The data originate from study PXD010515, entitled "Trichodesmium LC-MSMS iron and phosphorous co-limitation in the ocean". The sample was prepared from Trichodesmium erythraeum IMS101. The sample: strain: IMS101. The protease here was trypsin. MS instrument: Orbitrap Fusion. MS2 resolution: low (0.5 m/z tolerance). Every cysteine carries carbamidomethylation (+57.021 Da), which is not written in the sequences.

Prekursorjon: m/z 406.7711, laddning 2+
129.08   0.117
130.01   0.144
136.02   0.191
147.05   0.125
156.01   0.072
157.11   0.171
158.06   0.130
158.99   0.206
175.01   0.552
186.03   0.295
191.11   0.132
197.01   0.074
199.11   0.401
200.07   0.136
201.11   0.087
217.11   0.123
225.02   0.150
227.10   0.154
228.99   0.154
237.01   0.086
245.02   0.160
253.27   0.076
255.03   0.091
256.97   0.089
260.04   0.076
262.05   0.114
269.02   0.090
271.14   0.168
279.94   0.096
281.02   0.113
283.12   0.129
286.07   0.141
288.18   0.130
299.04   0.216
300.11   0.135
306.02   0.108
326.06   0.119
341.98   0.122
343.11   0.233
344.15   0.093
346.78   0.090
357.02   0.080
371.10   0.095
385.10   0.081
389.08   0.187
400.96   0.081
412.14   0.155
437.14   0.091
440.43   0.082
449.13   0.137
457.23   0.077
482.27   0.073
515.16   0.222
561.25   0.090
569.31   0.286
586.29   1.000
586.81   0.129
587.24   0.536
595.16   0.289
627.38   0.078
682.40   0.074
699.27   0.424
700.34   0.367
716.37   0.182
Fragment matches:
y1	175.01
y2	288.18
y4	515.16
y5	586.29
y6	699.27
b2	227.10
y3-NH3	385.10
y6-NH3	682.40
a2	199.11
Best match: IIAINLR 45%; or ILANILR 40%; or anything else 15%
Measured neutral mass: 811.528 Da